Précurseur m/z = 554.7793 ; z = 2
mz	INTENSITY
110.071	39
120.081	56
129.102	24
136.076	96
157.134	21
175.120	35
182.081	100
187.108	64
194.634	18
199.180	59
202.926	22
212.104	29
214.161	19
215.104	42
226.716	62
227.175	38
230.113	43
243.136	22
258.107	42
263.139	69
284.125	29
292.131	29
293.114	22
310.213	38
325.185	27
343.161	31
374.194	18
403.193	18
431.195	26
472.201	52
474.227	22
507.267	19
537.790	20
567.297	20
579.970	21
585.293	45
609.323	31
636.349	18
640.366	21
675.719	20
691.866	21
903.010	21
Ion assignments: 182.08: y1 +Y, 215.10: b2 +DV, 343.16: b3 +Q, 472.20: b4 +E, 585.29: b5 +L, 292.13: y2-18, 293.11: y2-17, 187.11: a2, 136.08: Imm-Y
Best match: DVQELLTQY
Match confidence: 0.98
Other possibilities: none in contention
Mods: none; Matched intensity: 33%; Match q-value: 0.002; From protein: Signal recognition particle subunit SRP54 (SRP54, P61011); Position in protein: 416-424; Taxon: Homo sapiens; Neutral mass: 1107.544 Da; Residues whose order the peaks leave open: D1-V2, L6-Q8

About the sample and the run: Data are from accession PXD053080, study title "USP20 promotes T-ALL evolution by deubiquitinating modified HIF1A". Taxon: Homo sapiens. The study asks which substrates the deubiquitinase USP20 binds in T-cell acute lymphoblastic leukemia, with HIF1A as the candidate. Sample conditions: material: cell lysate immunoprecipitate; genotype: USP20-Flag overexpression; treatment: anti-Flag (USP20-Flag) pull-down. Digest: trypsin. Data acquired on Orbitrap Exploris 480. Multiply charged fragments may be listed at their singly charged m/z, since the data were charge-deconvoluted.